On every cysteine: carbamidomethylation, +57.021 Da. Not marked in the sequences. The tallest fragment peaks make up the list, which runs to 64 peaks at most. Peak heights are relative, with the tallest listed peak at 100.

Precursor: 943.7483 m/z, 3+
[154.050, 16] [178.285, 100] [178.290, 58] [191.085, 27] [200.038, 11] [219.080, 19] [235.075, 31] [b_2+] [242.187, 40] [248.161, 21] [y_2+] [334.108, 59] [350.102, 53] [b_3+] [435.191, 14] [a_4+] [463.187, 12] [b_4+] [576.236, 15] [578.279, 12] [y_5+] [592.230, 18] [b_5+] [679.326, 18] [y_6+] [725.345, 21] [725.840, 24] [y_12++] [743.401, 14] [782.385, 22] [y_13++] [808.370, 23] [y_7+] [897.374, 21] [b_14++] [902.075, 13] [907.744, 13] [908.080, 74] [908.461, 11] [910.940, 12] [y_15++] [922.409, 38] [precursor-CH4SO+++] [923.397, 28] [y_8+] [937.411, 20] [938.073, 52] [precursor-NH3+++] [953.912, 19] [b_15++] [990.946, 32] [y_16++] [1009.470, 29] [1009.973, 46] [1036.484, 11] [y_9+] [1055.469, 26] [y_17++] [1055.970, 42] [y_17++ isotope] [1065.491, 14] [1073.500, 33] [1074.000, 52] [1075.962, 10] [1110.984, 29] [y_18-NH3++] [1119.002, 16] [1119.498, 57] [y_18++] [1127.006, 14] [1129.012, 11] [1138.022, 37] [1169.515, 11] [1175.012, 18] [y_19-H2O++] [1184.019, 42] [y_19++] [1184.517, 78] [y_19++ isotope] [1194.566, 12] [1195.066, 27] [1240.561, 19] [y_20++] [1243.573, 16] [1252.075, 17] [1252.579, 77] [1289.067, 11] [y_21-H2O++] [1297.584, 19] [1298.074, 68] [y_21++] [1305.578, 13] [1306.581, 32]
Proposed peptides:
- SM[Oxidation]DLEQECEQLREELN[Deamidated]ETNSETK - fairly high
Modified residues: oxidation on M2 and deamidation on N16
Molecular formula: C111H181N31O51S2
Mass error: +9.4 ppm
Protein: DNA-directed RNA polymerase subunit beta' (rpoC, P0A8T8)
Organism: Escherichia coli

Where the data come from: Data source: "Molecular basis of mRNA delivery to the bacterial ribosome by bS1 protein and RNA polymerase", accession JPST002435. In terms of species, the sample is from Escherichia coli. Sample details: fraction: peptide SEC fraction 8. Protease used: trypsin. The fragmentation method was HCD, and the measurements were made on Orbitrap Fusion Lumos.